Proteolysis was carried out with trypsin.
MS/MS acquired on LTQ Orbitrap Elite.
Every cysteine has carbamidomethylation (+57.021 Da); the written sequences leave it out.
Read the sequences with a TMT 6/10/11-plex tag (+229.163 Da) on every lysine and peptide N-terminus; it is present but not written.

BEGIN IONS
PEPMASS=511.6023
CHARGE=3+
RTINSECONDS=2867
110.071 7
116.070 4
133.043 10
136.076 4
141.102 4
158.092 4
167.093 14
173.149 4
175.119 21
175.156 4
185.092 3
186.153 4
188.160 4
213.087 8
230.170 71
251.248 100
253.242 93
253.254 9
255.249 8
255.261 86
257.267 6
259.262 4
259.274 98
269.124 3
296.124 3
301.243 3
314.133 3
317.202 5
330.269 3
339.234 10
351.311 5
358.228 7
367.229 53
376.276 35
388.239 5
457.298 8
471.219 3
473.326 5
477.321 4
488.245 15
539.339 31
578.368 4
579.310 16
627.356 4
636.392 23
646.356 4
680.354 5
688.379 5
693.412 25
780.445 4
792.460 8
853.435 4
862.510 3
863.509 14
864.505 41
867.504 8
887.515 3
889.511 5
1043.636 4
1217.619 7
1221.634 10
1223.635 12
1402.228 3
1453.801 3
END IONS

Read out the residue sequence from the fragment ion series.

The precursor ion at m/z 511.6023 carries charge 3+, so its neutral mass is 1531.785 Da.

For the y series, read from the C-terminus and start from water plus a proton (19.018):
y1 376.276: +357.258 = K(+229.16)
y2 539.339: +163.063 = Y
y3 636.392: +97.053 = P
y4 693.412: +57.020 = G
From the end of the y ladder to the whole peptide (MH+): 839.38 = a gap of unknown composition

b ladder from the N-terminus, baseline proton = 1.007:
b1 367.229: +366.222 = H with the terminal +229.16
b3 579.310: +212.081 = a gap that could be D + P
b4 680.354: +101.044 = T

Across the two ladders, b 680.354 to the complement of y 693.412: 160.03 = C(+57.02)

Putting the steps together: H{212.081}TCGPYK. This is not a full sequence.

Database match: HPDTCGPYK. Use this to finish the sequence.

PD weighs 212.080, for the gap of 212.081.
Its calculated mass is 1531.786 Da, and the precursor gives 1531.785.

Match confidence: firm
Peaks accounted for: {"H immonium": 110.071, "C(cam) immonium": 133.043, "Y immonium": 136.076, "tag ion": 230.170, "PDT-H2O internal": 296.124, "PDT internal": 314.133, "a1": 339.234, "b1": 367.229, "y1": 376.276, "y2": 539.339, "b3": 579.310, "y3": 636.392, "b4": 680.354, "y4": 693.412}